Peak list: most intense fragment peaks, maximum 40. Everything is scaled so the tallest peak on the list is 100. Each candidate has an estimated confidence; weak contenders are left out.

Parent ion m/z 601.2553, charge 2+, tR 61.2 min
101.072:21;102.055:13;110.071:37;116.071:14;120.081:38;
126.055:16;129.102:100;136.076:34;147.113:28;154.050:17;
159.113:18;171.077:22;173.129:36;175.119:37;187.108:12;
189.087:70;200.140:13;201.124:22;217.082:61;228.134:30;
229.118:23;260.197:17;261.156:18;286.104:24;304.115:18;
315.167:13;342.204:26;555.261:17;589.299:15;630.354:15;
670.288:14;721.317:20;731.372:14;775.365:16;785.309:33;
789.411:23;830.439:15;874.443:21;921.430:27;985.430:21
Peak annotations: 129.102 is y1-H2O, 189.087 is a2, 217.082 is b2, 120.081 is imm F, 785.309 is y6, 147.113 is y1, 921.430 is y8-CH4SO, 286.104 is b3-H2O, 985.430 is y8, 721.317 is y6-CH4SO, 304.115 is b3, 261.156 is y2, 555.261 is y4, 670.288 is y5, 102.055 is imm E
Top hit: SESLDDFM[+15.9949]NK (confidence 0.99)
Modifications: oxidation on M8
Molecular formula: C49H76N12O21S
Calculated mass: 1200.4969 Da
Mass error: -0.7 ppm
Intensity explained: 49%
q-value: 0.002
From protein: Carboxypeptidase (DPMN_025958, A0A9D4RDT1)
Observed mass: 1200.496 Da
Specificity: one end was not made by the enzyme
Stretches of unproven order: S1-E2, F7-M8

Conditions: The sample is from Dreissena rostriformis bugensis. Proteolysis: trypsin. For these measurements the instrument was Q Exactive HF-X.